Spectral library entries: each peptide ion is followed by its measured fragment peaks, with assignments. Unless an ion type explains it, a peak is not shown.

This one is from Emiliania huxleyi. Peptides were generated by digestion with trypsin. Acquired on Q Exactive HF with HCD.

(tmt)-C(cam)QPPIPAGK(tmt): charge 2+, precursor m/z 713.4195
(230.170,100) = whole tag
(301.198,3) = y4^2
(308.197,4) = int. PPI
(362.206,17) = a1
(376.276,20) = y1
(390.201,26) = b1
(415.287,8) = y2-H2O
(433.297,13) = y2
(490.265,10) = a2
(504.335,5) = y3
(518.260,20) = b2
(601.388,41) = y4
(811.523,4) = y6
(908.577,10) = y7
Estimated probability: 99%

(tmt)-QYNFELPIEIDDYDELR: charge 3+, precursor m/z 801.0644
(102.056,24) = imm E
(120.081,86) = imm F
(136.076,57) = imm Y
(158.093,15) = y1-NH3
(175.119,52) = y1
(230.171,100) = whole tag
(288.203,32) = y2
(340.187,29) = int. ELP
(358.229,57) = b1
(417.246,18) = y3
(521.293,21) = b2
(635.336,56) = b3
(782.404,20) = b4
(911.447,48) = b5
Estimated probability: 99%

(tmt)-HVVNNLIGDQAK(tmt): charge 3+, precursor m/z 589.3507
(110.072,5) = imm H
(229.093,8) = int. NN
(230.170,100) = whole tag
(283.187,8) = b3^2
(340.208,29) = b4^2
(367.230,33) = b1
(376.276,57) = y1
(388.717,12) = b5-NH3^2
(397.230,40) = b5^2
(447.313,29) = y2
(453.772,11) = b6^2
(466.298,37) = b2
(558.345,8) = y3-NH3
(565.367,23) = b3
(575.372,13) = y3
(679.410,7) = b4
(747.420,12) = y5
(793.453,11) = b5
Estimated probability: 99%

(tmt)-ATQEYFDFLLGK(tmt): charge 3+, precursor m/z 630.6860
(102.056,3) = imm E
(120.081,100) = imm F
(136.076,42) = imm Y
(230.171,42) = whole tag
(235.108,6) = int. FD-CO
(263.103,8) = int. FD
(301.208,7) = b1
(376.276,30) = y1
(402.255,4) = b2
(426.167,3) = int. YFD
(433.298,78) = y2
(530.314,7) = b3
(546.382,27) = y3
(659.357,28) = b4
(659.466,4) = y4
(822.420,10) = b5
(1084.517,8) = b7
Estimated probability: 99%

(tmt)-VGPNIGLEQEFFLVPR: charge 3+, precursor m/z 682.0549
(102.056,5) = imm E
(120.081,50) = imm F
(143.118,19) = int. IG-CO
(158.093,11) = y1-NH3
(171.113,8) = int. IG
(175.119,65) = y1
(212.103,10) = int. PN
(230.171,23) = whole tag
(240.098,38) = int. EQ-H2O
(243.134,6) = int. LE
(254.161,7) = y2-H2O
(255.145,25) = y2-NH3
(258.109,15) = int. EQ
(267.149,8) = int. FF-CO
(272.172,100) = y2
(295.144,8) = int. FF
(301.244,10) = a1
(329.239,25) = b1
(371.240,38) = y3
(386.260,29) = b2
(408.228,5) = int. FFL
(484.324,22) = y4
(569.362,6) = a4
(597.356,73) = b4
(631.393,18) = y5
(710.440,13) = b5
(767.462,37) = b6
(778.462,12) = y6
(880.546,11) = b7
(1009.588,8) = b8
Estimated probability: 99%

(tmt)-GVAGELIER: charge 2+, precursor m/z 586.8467
(112.087,5) = imm R-NH3
(157.109,4) = y1-H2O
(158.093,16) = y1-NH3
(175.119,69) = y1
(230.171,100) = whole tag
(287.192,15) = b1
(358.265,9) = a2
(386.260,11) = b2
(457.297,9) = b3
(514.320,8) = b4
(530.331,10) = y4
(615.367,9) = a5
(643.362,38) = b5
(756.446,15) = b6
Estimated probability: 99%